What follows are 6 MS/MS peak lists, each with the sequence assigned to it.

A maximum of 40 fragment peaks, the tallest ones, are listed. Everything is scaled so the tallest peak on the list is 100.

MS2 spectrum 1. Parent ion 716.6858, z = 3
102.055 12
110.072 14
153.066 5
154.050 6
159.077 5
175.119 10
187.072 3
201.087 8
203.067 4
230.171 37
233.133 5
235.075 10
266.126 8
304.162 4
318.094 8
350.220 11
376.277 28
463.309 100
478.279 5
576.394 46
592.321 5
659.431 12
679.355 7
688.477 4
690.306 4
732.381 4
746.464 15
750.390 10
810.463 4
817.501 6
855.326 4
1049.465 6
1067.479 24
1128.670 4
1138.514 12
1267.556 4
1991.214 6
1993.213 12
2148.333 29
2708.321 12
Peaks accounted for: 102.06 E immonium, 110.07 H immonium, 159.08 internal SA, 187.07 internal DA, 201.09 internal AE, 203.07 internal SD, 230.17 tag ion, 235.08 internal SM(ox), 266.13 internal HQ, 318.09 internal SDD, 350.22 b3, 376.28 y1, 463.31 y2, 478.28 b4, 576.39 y3, 592.32 b5, 659.43 y4-64, 679.36 b6, 732.38 b7-18, 746.46 y5-64, 750.39 b7, 810.46 y5, 817.50 y6-64, 1049.47 b10-18, 1067.48 b10, 1138.51 b11, 1267.56 b12
What it could be: {"LVHQNSASDDAEASM(ox)ISK(tmt)": "high"}
Error: -0.5 ppm | Residues whose order the peaks leave open: L1-H3, S8-D10, S14-M15

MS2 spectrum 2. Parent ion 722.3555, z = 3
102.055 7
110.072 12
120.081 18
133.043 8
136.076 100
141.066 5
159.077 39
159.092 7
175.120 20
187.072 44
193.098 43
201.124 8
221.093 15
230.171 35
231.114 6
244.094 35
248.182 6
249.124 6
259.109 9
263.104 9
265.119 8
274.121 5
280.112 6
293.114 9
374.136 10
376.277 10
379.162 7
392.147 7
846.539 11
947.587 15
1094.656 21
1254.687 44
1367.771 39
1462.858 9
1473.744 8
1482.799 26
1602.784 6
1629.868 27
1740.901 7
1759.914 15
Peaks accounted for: 102.06 E immonium, 120.08 F immonium, 133.04 C(cam) immonium, 136.08 Y immonium, 159.08 a2, 175.12 y1, 187.07 b2, 193.10 internal GY-28, 221.09 internal GY, 230.17 tag ion, 231.11 internal FT-18, 244.09 b3, 249.12 internal FT, 263.10 internal FD, 265.12 internal YE-28, 274.12 internal IC(cam), 293.11 internal YE, 374.14 internal EFD-18, 392.15 internal EFD, 846.54 y5, 947.59 y6, 1094.66 y7, 1254.69 y8, 1367.77 y9, 1482.80 y10, 1629.87 y11, 1740.90 y12-18
What it could be: {"DAGYEFDIC(cam)FTSVQK(tmt)R": "high"}
Error: -0.7 ppm | Residues whose order the peaks leave open: D1-A2, Y4-E5, S12-K15

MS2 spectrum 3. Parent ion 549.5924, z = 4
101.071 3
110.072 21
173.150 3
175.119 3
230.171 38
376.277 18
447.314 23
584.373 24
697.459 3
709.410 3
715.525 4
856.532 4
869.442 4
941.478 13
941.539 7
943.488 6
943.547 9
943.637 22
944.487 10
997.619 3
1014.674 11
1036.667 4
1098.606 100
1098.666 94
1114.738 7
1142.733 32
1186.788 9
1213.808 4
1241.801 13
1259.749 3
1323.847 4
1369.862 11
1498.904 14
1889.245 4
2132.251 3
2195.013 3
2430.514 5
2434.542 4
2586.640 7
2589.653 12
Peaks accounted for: 101.07 Q immonium, 110.07 H immonium, 230.17 tag ion, 376.28 y1, 447.31 y2, 584.37 y3, 697.46 y4, 715.53 b2, 943.64 b4, 1014.67 b5, 1114.74 a6, 1142.73 b6, 1213.81 a7, 1241.80 b7, 1369.86 b8, 1498.90 b9
What it could be: {"K(tmt)K(tmt)LDAQVQELHAK(tmt)": "fairly high", "(tmt)-KK(tmt)LDAQVQELHAK(tmt)": "very low"}
The peaks do not settle the modification site.
Error: -0.1 ppm | Residues whose order the peaks leave open: L3-D4

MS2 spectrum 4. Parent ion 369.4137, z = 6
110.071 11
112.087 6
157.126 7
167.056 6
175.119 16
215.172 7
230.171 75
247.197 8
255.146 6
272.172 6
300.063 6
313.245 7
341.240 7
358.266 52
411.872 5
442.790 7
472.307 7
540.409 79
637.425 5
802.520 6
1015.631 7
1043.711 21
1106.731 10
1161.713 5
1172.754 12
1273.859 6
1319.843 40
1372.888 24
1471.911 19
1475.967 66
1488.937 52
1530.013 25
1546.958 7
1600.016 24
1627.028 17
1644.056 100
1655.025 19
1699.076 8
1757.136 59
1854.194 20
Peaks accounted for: 112.09 R-17 immonium, 175.12 y1, 230.17 tag ion, 255.15 y2-17, 272.17 y2, 358.27 b1, 472.31 internal NK(tmt), 540.41 a3, 1043.71 y5, 1172.75 y6, 1530.01 y7, 1627.03 y8-17, 1644.06 y8, 1757.14 y9, 1854.19 y10
What it could be: {"(tmt)-KPLNK(tmt)EGK(tmt)K(tmt)PR": "high"}
Error: -0.6 ppm | Residues whose order the peaks leave open: G7-K9

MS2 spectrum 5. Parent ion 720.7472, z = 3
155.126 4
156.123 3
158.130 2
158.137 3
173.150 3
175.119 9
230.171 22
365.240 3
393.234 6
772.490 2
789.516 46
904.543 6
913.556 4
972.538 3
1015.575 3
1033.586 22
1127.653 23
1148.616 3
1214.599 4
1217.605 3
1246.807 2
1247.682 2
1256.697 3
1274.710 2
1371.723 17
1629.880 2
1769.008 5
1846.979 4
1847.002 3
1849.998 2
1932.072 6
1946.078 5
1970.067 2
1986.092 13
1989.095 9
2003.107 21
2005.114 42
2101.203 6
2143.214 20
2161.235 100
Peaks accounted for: 175.12 y1, 230.17 tag ion, 365.24 a1, 393.23 b1, 772.49 y5-17, 789.52 y5, 904.54 y6, 913.56 b3, 1015.58 y7-18, 1033.59 y7, 1127.65 b5, 1148.62 y8, 1247.68 y9, 1256.70 b6, 1371.72 b7
What it could be: {"(tmt)-YYK(tmt)VDEN(deam)GK(tmt)ISR": "high"}
Error: +0.1 ppm | Residues whose order the peaks leave open: Y2-K3, G8-S11

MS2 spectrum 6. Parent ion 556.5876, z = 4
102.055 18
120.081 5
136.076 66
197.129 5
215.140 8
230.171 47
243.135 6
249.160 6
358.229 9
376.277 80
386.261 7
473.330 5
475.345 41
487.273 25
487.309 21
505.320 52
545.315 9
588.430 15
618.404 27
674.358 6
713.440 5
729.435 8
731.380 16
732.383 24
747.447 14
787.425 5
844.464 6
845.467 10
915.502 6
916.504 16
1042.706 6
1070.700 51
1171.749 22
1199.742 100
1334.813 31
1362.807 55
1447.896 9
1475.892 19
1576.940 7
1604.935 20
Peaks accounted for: 102.06 E immonium, 136.08 Y immonium, 215.14 internal EL-28, 230.17 tag ion, 243.14 internal EL, 358.23 b1, 376.28 y1, 487.27 b2, 487.31 y2-18, 505.32 y2, 618.40 y3, 713.44 b4, 729.44 y4-18, 747.45 y4, 1042.71 a5, 1070.70 b5, 1171.75 a6, 1199.74 b6, 1334.81 a7, 1362.81 b7, 1447.90 a8, 1475.89 b8, 1576.94 a9, 1604.94 b9
What it could be: {"(tmt)-QELIK(tmt)EYLELEK(tmt) selected as M+1": "high"}
Residues whose order the peaks leave open: none

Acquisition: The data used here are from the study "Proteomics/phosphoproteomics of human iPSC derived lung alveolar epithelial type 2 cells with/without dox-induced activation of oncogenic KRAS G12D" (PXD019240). This sample is of Homo sapiens origin. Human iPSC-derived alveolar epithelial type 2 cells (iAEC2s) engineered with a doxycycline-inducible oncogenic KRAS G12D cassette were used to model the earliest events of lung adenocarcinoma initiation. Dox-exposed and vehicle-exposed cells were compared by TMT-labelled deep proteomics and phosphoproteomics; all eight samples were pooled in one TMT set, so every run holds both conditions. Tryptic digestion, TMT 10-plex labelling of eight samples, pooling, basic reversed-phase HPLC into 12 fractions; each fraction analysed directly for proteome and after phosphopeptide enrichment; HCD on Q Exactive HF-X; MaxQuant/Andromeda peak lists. Protein digestion was performed with trypsin. Spectra were acquired on Q Exactive HF-X. Note that fragments of known charge are reported as if singly charged.